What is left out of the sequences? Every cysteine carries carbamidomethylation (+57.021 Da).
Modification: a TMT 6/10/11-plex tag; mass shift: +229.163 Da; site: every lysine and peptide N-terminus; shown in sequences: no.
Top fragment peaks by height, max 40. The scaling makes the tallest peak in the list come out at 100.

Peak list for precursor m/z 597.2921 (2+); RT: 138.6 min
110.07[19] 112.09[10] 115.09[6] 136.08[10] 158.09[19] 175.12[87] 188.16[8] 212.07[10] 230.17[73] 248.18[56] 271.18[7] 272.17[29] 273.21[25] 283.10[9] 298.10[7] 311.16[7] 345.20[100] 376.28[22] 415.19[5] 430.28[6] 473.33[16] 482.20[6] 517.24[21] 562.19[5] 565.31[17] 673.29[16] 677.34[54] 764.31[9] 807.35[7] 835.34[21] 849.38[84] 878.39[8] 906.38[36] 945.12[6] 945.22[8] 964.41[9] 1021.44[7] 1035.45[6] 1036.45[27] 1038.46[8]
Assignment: DGDSCAALR
Confidence: 99%
Precursor error: -1.1 ppm
Share of listed intensity explained: 61%
Backbone bonds with an ion: 6 of 8
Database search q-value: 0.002
Source protein: Uncharacterized protein (CHLRE_06g275950v5, A0A2K3DNN1)
Neutral mass: 1192.570 Da
Residues the ladder does not order: G2-D3, S4-C5
Marked peaks: {"345.20": "b1", "175.12": "y1", "849.38": "y8", "230.17": "whole tag", "677.34": "y6", "906.38": "b7", "835.34": "b6", "517.24": "b3", "158.09": "y1-NH3", "112.09": "imm. R-NH3", "764.31": "b5", "878.39": "a7", "271.18": "y2-NH3", "807.35": "a6"}

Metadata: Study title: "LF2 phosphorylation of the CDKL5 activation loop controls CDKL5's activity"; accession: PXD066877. Organism(s): Chlamydomonas reinhardtii. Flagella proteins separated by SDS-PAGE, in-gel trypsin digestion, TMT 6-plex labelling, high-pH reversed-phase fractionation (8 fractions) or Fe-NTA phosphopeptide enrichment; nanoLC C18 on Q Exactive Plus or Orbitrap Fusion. The digesting enzyme was trypsin. For these spectra the fragmentation method was HCD.